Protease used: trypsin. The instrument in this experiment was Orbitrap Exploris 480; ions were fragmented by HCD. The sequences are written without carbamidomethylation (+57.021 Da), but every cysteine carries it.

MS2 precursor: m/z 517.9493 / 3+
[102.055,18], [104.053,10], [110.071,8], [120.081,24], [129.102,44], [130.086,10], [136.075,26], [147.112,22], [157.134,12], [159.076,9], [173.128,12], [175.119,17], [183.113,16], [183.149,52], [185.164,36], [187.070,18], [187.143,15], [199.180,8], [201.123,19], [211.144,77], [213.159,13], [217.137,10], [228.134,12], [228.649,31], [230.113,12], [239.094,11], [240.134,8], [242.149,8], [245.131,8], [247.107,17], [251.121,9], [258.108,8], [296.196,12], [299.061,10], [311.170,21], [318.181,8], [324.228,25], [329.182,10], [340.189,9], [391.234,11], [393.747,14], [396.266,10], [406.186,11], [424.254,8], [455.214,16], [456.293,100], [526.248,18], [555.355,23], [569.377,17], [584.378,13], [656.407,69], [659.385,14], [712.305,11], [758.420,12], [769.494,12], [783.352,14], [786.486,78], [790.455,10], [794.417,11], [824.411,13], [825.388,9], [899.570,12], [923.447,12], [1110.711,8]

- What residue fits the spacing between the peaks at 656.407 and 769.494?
  Between the peaks lies a gap of 113.087, matching leucine or isoleucine (L/I), for which the residue mass is 113.084.

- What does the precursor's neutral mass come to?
  1550.826 Da. Working: subtract the proton mass 1.00728 from the m/z, then multiply by 3.

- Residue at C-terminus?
  Arginine [R].

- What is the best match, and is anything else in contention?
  {"ADAPLEDAISLPALR": 0.99}

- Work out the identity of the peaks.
  102.055 is Imm-E, 159.076 is a2, 175.119 is y1, 187.070 is b2, 228.649 is y4 2+, 230.113 is a3, 258.108 is b3, 340.189 is int PLE, 455.214 is int PLED, 456.293 is y4, 526.248 is int PLEDA, 569.377 is y5, 656.407 is y6, 769.494 is y7, 783.352 is b8
Probably co-isolated: AGVTIPIIPGIKPFK/3 at m/z 517.66, with 147.112 is y1, 228.134 is b3, 329.182 is b4, 391.234 is y3, 786.486 is y7, 899.570 is y8